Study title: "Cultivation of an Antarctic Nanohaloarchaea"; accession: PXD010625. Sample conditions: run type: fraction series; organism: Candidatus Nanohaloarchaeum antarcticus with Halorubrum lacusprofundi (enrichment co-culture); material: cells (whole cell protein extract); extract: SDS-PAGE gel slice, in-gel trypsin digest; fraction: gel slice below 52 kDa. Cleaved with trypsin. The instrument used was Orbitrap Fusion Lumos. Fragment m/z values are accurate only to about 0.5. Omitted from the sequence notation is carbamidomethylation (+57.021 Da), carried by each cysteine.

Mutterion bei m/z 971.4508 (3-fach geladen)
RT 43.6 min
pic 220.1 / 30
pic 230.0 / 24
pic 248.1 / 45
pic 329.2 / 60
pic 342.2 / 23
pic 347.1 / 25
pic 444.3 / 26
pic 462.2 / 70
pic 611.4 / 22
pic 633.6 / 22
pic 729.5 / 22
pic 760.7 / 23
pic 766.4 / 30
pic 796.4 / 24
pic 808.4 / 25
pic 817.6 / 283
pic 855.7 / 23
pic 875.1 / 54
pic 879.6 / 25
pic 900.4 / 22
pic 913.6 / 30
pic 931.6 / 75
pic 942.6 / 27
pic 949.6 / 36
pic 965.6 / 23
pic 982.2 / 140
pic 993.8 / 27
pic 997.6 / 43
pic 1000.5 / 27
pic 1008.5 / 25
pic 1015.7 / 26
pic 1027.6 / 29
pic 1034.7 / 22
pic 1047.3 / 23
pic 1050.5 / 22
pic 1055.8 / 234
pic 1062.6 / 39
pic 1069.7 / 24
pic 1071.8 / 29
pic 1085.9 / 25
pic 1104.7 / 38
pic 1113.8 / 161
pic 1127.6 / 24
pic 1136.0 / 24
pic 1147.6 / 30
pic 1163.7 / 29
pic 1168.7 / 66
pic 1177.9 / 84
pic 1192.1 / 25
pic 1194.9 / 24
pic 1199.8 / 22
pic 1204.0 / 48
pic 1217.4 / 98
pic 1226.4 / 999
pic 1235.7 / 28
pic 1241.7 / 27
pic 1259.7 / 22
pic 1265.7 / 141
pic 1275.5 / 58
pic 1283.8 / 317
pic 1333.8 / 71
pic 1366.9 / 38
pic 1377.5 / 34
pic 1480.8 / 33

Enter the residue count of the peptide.
25 residues in total.

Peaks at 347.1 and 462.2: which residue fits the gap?
A gap of 115.1 fits aspartate (D), residue mass 115.0.

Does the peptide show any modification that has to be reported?
None to report.

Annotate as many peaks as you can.
766.4 y7
1008.5 y9
760.7 y13^2
817.6 y14^2
931.6 y16^2
982.2 y17^2
1055.8 y18^2
1177.9 y20^2
1226.4 y21^2
1283.8 y22^2
248.1 b2
347.1 b3
462.2 b4
230.0 b2-18
329.2 b3-18
220.1 a2
1217.4 y21-18^2 or y21-17^2

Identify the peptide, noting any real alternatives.
CSVDPEDFTLDNLLERLENTGSTMR
Confidence: 99%
Close rivals: none

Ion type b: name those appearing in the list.
b2, b3 and b4.

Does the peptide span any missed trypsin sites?
n = 1; after R16.

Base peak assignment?
You are looking at y21^2 at m/z 1226.4, which corresponds to the last 21 residues (PEDFTLDNLLERLENTGSTMR), charge 2+.

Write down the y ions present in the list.
y7, y9, y13, y14, y16, y17, y18, y20, y21 and y22.